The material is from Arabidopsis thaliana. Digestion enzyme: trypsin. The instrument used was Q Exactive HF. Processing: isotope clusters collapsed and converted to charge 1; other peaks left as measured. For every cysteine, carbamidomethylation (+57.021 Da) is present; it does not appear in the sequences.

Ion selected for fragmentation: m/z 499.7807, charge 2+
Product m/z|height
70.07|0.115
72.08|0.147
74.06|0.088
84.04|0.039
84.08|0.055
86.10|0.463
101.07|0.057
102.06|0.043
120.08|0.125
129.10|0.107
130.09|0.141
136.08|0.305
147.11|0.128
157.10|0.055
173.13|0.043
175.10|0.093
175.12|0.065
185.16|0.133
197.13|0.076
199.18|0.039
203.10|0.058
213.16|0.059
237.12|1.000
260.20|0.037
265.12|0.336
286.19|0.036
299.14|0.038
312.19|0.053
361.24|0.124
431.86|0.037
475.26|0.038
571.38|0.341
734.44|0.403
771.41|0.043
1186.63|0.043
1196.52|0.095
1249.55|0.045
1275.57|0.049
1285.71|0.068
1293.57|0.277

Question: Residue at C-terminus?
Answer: The residue is lysine (K).

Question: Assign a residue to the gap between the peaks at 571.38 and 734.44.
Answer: Delta = 163.06; match: tyrosine (Y) (residue mass 163.06).

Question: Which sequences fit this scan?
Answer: TYYPITIK
Reliability: very strong, 99%

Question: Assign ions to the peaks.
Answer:
ion	m/z
immonium P	70.07
a1	74.06
immonium K-17	84.08
immonium L/I	86.10
y1-18	129.10
y1-17	130.09
immonium Y	136.08
y1	147.11
a2	237.12
y2	260.20
b2	265.12
y5^2	286.19
int PIT	312.19
y3	361.24
int YPIT	475.26
y5	571.38
y6	734.44